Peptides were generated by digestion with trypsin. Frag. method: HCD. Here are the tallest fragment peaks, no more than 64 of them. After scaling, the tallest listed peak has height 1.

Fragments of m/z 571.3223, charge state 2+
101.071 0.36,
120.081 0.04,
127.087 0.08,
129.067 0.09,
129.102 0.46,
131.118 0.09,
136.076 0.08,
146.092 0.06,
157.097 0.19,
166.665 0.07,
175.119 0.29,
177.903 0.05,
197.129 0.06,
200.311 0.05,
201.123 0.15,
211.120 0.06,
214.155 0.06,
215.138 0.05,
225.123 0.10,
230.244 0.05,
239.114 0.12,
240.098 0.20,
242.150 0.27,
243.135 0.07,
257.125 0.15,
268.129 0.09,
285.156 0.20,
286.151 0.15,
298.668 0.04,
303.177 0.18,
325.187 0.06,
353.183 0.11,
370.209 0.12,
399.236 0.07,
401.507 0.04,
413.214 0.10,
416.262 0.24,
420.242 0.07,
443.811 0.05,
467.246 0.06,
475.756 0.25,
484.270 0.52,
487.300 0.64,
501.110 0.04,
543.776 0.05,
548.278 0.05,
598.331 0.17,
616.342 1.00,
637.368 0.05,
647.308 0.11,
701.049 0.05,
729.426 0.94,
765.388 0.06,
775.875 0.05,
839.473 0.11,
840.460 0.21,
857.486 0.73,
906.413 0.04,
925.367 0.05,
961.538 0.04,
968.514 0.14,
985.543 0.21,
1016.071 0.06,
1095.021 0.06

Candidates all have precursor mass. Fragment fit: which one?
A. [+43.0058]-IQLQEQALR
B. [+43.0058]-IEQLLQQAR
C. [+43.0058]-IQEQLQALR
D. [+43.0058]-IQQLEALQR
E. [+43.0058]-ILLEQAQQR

D, that is, [+43.0058]-IQQLEALQR. Compare the matched b and y ions: 7 for A, 3 for B, 6 for C, 11 for D and 5 for E.

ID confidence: near certain, 99%
What each peak is:
| m/z | ion |
|---|---|
| 616.342 | y5 |
| 729.426 | y6 |
| 857.486 | y7 |
| 487.300 | y4 |
| 484.270 | y8-H2O++ |
| 129.102 | a1 |
| 101.071 | imm. Q |
| 175.119 | y1 |
| 242.150 | internal QL |
| 416.262 | y3 |
| 840.460 | y7-NH3 |
| 985.543 | y8 |
| 285.156 | b2 |
| 157.097 | b1 |
| 303.177 | y2 |
| 598.331 | y5-H2O |
| 286.151 | y2-NH3 |
| 257.125 | internal QQ |
| 968.514 | y8-NH3 |
| 370.209 | internal QQL |
| 413.214 | b3 |
| 225.123 | internal LE-H2O |
| 268.129 | b2-NH3 |
| 399.236 | y3-NH3 |
| 243.135 | internal LE |
| 420.242 | y7-H2O++ |
| 214.155 | internal QL-CO |
| 215.138 | internal LE-CO |